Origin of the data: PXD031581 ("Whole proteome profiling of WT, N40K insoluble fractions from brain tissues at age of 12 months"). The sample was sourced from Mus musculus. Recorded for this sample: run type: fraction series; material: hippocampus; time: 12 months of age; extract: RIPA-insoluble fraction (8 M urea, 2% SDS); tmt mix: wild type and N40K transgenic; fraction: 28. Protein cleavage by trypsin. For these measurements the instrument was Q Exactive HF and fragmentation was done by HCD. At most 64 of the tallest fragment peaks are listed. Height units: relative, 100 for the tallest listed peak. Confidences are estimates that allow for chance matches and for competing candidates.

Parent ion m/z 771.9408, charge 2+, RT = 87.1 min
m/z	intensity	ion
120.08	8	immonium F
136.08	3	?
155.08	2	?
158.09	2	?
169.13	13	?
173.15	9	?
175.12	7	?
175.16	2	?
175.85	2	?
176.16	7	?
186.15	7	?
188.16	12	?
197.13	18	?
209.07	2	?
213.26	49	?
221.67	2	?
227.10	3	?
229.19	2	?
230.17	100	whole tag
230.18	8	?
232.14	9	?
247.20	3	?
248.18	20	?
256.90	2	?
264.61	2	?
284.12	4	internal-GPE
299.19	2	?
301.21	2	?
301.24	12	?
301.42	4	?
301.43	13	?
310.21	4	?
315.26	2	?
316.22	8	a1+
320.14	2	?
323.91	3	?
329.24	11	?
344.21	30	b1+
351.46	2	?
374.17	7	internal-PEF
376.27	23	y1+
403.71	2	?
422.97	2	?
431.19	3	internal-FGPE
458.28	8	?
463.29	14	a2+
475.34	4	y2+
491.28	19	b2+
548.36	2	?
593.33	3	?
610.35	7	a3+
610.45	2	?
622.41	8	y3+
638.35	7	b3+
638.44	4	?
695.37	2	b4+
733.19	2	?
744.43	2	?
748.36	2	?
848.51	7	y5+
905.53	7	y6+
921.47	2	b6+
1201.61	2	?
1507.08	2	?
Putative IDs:
  [+229.1629]-NFFGPEFVK[+229.1629] (prob. 0.99)
Chemical formula: C70[13C]8H113N13[15N]2O17; Calculated monoisotopic mass: 1541.8648 Da; Precursor error: +1.5 ppm; Matched intensity: 49%; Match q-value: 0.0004; Protein: Tyrosine-protein phosphatase non-receptor type 13 (Ptpn13, Q64512); Protein positions: 528-536; Taxon: Mus musculus; Order taken from the database: P5-E6